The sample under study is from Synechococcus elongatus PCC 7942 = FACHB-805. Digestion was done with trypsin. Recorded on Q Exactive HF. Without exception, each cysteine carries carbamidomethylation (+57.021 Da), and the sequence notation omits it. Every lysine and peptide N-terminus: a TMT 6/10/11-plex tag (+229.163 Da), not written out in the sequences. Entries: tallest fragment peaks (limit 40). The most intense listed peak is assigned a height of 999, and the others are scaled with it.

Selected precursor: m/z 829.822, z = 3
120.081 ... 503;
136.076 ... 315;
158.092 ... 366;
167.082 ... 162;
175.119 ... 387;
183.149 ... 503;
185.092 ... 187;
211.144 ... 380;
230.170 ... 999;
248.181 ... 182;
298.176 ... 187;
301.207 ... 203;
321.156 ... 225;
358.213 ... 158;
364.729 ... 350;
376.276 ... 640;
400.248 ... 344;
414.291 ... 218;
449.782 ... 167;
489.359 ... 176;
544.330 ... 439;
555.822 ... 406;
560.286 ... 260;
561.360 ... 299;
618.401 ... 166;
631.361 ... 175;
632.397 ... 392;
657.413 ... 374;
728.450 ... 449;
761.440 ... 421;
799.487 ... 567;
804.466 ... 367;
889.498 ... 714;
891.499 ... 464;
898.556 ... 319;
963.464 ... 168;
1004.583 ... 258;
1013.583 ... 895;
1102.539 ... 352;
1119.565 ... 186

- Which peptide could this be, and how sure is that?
  SQVLAAVDPIFILSGEKLE (very strong, 99%)

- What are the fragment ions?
  y3+ +KLE at 618.401, y5+ +GE at 804.466, y6+ +S at 891.499, y7+ +L at 1004.583, b3+ +SQV at 544.330, b4+ +L at 657.413, b5+ +A at 728.450, b6+ +A at 799.487, b7+ +V at 898.556, b8+ +D at 1013.583, int PIF at 358.213, int SGEK at 631.361, imm F at 120.081, tag ion at 230.170

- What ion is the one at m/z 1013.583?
  mz=1013.583; ion=b8+; description=the first 8 residues (SQVLAAVD), charge 1+

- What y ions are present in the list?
  y3, y5, y6 and y7.

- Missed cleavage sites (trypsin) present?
  1 in total, after K17.